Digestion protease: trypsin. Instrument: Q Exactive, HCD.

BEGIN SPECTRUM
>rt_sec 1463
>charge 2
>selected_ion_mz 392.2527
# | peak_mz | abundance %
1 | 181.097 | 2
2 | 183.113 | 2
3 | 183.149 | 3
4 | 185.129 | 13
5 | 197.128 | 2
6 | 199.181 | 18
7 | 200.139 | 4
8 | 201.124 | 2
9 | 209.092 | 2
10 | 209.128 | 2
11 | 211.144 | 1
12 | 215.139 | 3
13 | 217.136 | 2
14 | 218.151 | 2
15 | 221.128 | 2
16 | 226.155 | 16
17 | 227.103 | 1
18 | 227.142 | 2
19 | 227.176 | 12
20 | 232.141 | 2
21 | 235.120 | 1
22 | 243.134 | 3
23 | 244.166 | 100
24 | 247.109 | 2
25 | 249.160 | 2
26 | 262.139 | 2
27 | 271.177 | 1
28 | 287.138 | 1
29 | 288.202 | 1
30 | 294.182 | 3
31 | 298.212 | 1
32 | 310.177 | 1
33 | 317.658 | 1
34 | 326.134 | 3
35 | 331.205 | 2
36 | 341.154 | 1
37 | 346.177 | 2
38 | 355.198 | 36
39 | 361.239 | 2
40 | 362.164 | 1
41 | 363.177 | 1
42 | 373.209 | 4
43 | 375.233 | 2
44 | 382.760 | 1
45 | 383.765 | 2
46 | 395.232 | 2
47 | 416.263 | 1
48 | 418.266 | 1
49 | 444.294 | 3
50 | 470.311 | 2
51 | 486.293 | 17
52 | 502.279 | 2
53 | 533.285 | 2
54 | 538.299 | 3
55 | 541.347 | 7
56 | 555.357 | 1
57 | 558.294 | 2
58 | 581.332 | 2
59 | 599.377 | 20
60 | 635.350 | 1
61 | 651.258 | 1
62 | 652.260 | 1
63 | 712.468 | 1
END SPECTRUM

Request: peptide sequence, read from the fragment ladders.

The precursor sits at m/z 392.2527 with charge 2+, so the neutral mass is 782.491 Da.

y ions read from the C-terminal end; the starting point is water plus a proton (19.018):
y2 244.166: +225.148 = possibly K + P
y3 373.209: +129.043 = E
y4 486.293: +113.084 = L/I
y5 599.377: +113.084 = L/I
y6 712.468: +113.091 = L/I
Interval from the last y ion to the full peptide (MH+): 71.03 = A

b series, reading in from the N-terminus, initial value a proton (1.007):
b2 185.129: +184.122 = possibly A + L/I
b3 298.212: +113.083 = L/I

Together the steps give ALLLE[225.148 Da], with each open stretch written as its mass. Read L as L or I.

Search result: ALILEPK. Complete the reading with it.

PK accounts for the 225.148 gap (calc. 225.148).
Whole peptide: calculated 782.490 Da, measured 782.491.

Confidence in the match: very likely
Peak assignments:
- b2, 185.129
- int. LI-CO, 199.181
- int. EP-H2O, 209.092
- int. LE-CO, 215.139
- y2-H2O, 226.155
- int. EP, 227.103
- y2-NH3, 227.142
- int. LI, 227.176
- int. LE, 243.134
- y2, 244.166
- b3, 298.212
- y3-H2O, 355.198
- y3, 373.209
- y4, 486.293
- y5, 599.377
- y6, 712.468